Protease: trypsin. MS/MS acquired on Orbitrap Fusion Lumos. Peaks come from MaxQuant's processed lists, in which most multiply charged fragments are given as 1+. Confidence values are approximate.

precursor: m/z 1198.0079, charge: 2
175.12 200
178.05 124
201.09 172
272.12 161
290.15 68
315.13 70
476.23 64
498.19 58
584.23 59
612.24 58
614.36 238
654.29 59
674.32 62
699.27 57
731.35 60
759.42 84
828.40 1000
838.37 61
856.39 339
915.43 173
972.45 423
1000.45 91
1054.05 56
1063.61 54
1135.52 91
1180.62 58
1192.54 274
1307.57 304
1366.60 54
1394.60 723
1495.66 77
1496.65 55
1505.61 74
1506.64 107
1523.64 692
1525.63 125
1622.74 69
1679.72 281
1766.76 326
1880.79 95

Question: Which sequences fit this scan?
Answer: AEAENNSGVESS[+27.9949]GYGSPGPTWDR, 90%

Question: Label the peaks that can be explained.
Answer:
  828.40 y7
  1394.60 y13
  1523.64 y14
  972.45 y9
  1766.76 y17
  1307.57 y12
  1192.54 y11
  175.12 y1
  915.43 y8
  201.09 b2
  272.12 b3
  1880.79 y18
  1135.52 y10
  315.13 int AEN
  290.15 y2
  476.23 y3
  674.32 y5
  731.35 y6
  654.29 y12^2+

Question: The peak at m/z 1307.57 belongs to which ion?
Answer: The peak at m/z 1307.57 comes from y12, that is, the last 12 residues (SGYGSPGPTWDR), charge 1+.

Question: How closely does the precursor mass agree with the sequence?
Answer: By calculation the m/z is 1198.0071, which means an error of +0.7 ppm.